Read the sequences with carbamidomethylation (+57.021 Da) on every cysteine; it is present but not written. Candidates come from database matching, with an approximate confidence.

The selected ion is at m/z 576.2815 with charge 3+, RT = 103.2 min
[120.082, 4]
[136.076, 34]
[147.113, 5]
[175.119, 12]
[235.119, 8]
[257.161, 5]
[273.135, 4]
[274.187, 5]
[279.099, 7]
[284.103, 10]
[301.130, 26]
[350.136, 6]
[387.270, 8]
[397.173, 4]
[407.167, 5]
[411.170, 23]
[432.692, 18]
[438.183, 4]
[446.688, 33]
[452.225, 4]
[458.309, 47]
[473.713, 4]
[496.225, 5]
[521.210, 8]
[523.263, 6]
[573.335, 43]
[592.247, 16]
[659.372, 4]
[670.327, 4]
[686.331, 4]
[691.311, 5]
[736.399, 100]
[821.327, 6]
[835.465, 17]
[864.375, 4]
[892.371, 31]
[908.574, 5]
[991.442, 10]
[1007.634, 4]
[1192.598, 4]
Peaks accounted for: y1 at 175.119, y2 at 274.187, y3 at 387.270, y4 at 458.309, y5 at 573.335, y6 at 736.399, y7 at 835.465, y11 at 1192.598, b2 at 301.130, b7 at 821.327, b7^2 at 411.170, b8 at 892.371, b8^2 at 446.688, b9 at 991.442, b9^2 at 496.225, y2-NH3 at 257.161, a2 at 273.135, a8 at 864.375, int(HP) at 235.119, int(YD) at 279.099, int(YDA) at 350.136, int(PHGD) at 407.167, int(PHGDN) at 521.210, int(PHGDNA) at 592.247, Y immonium at 136.076
Assignment: YHPHGDNAVYDALVR (0.99)
Mods: none; Molecular formula: C77H111N23O23; Monoisotopic mass: 1725.8223 Da; Precursor mass error: +0.2 ppm; Intensity explained: 85%; Bonds covered: 10 of 14; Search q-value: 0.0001; From protein: DNA gyrase subunit A (gyrA, P48370); Protein positions: 81-95; Organism: Helicobacter pylori; Observed mass: 1725.823 Da; Order not fixed by the main ion series: Y1-H2, P3-H4, G5-N7

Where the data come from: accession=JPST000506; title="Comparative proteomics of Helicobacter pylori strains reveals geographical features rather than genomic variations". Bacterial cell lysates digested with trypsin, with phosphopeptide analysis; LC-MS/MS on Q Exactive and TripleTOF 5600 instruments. Sample details: organism: Helicobacter pylori. The protease here was trypsin.